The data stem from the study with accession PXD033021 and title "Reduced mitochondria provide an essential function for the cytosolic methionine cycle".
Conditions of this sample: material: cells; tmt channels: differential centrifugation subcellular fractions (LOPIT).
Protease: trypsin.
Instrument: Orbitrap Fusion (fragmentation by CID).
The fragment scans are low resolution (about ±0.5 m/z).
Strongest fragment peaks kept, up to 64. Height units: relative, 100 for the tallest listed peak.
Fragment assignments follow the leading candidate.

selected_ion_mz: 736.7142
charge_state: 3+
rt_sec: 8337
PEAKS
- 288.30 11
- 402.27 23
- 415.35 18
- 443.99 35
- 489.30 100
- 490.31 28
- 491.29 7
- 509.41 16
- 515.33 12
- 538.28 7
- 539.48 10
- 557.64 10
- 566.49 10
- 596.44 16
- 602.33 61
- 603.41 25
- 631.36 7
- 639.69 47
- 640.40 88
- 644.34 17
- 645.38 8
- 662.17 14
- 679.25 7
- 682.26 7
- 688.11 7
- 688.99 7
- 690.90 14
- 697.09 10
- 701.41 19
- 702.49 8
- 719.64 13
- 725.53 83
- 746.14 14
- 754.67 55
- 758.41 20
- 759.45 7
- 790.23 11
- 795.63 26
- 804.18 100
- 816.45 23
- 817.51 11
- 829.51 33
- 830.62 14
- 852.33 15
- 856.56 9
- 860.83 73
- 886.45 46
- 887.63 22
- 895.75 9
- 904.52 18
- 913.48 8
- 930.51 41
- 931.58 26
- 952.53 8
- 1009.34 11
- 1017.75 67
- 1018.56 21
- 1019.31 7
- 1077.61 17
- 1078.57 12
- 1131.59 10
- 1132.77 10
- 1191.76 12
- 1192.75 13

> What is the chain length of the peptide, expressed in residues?
Residues: 18.

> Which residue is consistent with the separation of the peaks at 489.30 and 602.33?
Observed difference: 113.03. Matching residue: leucine or isoleucine (L/I). Residue mass: 113.08.

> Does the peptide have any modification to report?
Yes, as follows: a TMT 6/10/11-plex tag on the N-terminus.

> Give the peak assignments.
y2 +LR = 288.30; y3 +N = 402.27; y4 +S = 489.30; y5 +L = 602.33; y6 +V = 701.41; y7 +D = 816.45; y8 +N = 930.51; y9 +F = 1077.61; y9^2 = 539.48; y10^2 +N = 596.44; y11^2 +M = 662.17; b3 +[+229.1629]-TLA = 515.33; b4 +E = 644.34; b5 +N = 758.41; b6 +A = 829.51; b7 +G = 886.45; b8^2 +M = 509.41; b9 +N = 1131.59; b9^2 = 566.49; b10^2 +F = 639.69; b11^2 +N = 697.09; b12^2 +D = 754.67; b13^2 +V = 804.18; b14^2 +L = 860.83; b17^2 +SNL = 1017.75; y8-NH3 = 913.48; b11-H2O^2 = 688.11; y4 M+1 = 490.31; y5 M+1 = 603.41; b4 M+1 = 645.38; y6 M+1 = 702.49; b5 M+1 = 759.45; y7 M+1 = 817.51; b6 M+1 = 830.62; b7 M+1 = 887.63; y8 M+1 = 931.58; y9 M+1 = 1078.57

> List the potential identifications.
[+229.1629]-TLAENAGMNFNDVLSNLR - confident

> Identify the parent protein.
CCT-theta (PAPYR_2880, A0ABQ8UNA1), residues 442 to 459.

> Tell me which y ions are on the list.
y2, y3, y4, y5, y6, y7, y8, y9, y10 and y11.

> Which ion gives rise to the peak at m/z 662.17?
The peak at m/z 662.17 belongs to y11^2, i.e. the last 11 residues (MNFNDVLSNLR), charge 2+.